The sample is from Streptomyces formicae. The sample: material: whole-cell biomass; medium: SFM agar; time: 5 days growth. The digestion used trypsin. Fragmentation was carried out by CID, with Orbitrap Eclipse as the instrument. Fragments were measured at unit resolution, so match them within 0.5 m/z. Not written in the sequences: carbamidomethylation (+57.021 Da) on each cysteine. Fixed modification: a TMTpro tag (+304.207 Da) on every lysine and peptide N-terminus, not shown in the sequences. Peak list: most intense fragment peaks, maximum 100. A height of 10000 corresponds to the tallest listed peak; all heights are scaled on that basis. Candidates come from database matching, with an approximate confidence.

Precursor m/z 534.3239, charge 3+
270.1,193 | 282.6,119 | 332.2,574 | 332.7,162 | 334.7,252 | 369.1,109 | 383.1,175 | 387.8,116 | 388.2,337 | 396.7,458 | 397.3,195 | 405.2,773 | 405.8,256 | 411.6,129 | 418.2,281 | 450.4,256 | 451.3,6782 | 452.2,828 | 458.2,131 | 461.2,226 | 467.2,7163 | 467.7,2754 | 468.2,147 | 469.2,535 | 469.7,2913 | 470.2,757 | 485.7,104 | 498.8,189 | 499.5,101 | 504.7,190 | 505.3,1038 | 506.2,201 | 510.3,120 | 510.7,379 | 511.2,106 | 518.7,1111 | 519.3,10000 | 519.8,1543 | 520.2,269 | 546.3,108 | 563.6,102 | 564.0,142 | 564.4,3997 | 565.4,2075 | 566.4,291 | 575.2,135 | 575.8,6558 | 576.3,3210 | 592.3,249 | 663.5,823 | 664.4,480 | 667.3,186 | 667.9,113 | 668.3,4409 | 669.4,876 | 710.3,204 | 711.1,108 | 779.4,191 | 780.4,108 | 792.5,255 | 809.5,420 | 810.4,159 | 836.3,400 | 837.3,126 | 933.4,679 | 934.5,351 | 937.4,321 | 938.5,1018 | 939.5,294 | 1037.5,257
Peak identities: 451.3 -> y1+ +K, 564.4 -> y2+ +L, 663.5 -> y3+ +V, 332.2 -> y3++, 792.5 -> y4+ +E, 710.3 -> b4+, 809.5 -> b5+ +V, 405.2 -> b5++, 938.5 -> b6+ +E, 469.7 -> b6++, 1037.5 -> b7+ +V, 519.3 -> b7++, 575.8 -> b8++ +L, 452.2 -> y1+ 13C, 810.4 -> b5+ 13C, 939.5 -> b6+ 13C
Candidate: SFGNVEVLK
Estimated confidence: very high
Runners-up: none close
Formula: C61[13C]14H123N13[15N]4O20; Error: +1.1 ppm; Share of listed intensity explained: 51%; Protein: ABC-type polar-amino-acid transporter (KY5_5400c, A0A291QFT1); Species: Streptomyces formicae